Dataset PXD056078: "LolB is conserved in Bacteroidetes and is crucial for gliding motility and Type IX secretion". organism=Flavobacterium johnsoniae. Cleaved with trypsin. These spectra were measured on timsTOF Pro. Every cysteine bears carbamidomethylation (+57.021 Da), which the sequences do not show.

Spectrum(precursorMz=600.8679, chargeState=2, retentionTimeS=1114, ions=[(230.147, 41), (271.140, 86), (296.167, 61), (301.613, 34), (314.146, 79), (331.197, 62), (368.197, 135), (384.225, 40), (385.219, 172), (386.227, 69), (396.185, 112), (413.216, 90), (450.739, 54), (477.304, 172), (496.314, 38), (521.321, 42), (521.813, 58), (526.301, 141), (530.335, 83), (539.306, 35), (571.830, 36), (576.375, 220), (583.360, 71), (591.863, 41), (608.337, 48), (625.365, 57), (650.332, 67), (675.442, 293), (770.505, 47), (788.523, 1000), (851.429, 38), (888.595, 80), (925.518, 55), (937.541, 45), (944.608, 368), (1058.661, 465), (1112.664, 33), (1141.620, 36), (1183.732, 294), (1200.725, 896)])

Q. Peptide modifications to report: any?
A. No, there is none to report.

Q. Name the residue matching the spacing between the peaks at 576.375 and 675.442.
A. Delta = 99.067; match: valine (V) (residue mass 99.068).

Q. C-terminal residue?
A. K (lysine).

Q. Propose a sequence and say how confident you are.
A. AANGVIVVTTKK, probability 99%

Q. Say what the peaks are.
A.
271.140: internal-NGV
314.146: b4
331.197: internal-TTK
384.225: internal-NGVI
385.219: a5
396.185: b5-17
413.216: b5
477.304: y4
521.321: y10-17^2
526.301: b6
576.375: y5
591.863: precursor-18^2
608.337: b7-17
625.365: b7
675.442: y6
770.505: y7-18
788.523: y7
944.608: y9
1058.661: y10
1112.664: y11-17

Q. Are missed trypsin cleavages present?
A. 1 (after K11).

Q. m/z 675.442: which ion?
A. mz=675.442; ion=y6; description=the last 6 residues (VVTTKK), charge 1+

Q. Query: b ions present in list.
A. b4, b5, b6 and b7.